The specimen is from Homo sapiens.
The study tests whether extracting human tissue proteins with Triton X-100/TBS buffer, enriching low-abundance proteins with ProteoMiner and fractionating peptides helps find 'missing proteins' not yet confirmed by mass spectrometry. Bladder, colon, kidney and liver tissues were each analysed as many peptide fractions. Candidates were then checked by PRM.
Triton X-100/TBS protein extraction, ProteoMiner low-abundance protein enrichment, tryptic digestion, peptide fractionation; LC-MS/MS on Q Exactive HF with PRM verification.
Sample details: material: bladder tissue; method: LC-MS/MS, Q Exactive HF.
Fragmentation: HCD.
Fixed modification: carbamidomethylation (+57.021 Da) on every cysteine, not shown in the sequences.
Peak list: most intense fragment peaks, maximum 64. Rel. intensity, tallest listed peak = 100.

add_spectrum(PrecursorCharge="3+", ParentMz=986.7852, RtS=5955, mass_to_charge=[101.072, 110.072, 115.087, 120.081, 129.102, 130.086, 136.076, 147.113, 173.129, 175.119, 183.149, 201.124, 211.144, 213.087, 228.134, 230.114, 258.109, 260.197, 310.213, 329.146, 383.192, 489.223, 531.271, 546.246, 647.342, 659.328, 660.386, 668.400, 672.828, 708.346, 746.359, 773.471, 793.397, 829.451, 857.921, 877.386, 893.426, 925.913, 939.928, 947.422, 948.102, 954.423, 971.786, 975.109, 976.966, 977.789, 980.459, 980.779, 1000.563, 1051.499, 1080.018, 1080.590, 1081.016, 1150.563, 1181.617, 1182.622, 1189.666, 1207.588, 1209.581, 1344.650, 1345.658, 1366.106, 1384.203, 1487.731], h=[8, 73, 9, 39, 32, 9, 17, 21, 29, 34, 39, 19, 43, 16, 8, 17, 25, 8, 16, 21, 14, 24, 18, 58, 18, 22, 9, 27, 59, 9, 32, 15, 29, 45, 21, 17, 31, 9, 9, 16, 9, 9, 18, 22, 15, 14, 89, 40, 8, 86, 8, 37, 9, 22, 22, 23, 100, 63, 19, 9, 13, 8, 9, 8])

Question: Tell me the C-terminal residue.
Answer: Arginine, symbol R.

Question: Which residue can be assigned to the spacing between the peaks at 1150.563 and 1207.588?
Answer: Delta = 57.025; match: glycine (G) (residue mass 57.021).

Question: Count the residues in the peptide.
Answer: The peptide is 29 residues long.

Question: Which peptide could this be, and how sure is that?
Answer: ICNGDGGTPLVCEGLAHGVASFSLGPCGR, probability 90%

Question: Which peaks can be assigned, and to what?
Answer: imm(H) (110.072); imm(F) (120.081); SL-CO internal (173.129); y1 (175.119); PL-CO internal (183.149); SL internal (201.124); PL internal (211.144); GVA internal (228.134); PLV internal (310.213); y4 (489.223); y5 (546.246); y6 (659.328); y13^2 (672.828); y14^2 (708.346); y7 (746.359); y16^2 (793.397); y17^2 (857.921); y8 (893.426); y9 (980.459); precursor-H2O^3 (980.779); y10 (1051.499); y11 (1150.563); y12 (1207.588); y13 (1344.650); y13 iso1 (1345.658)

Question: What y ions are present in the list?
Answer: y1, y4, y5, y6, y7, y8, y9, y10, y11, y12, y13, y14, y16 and y17.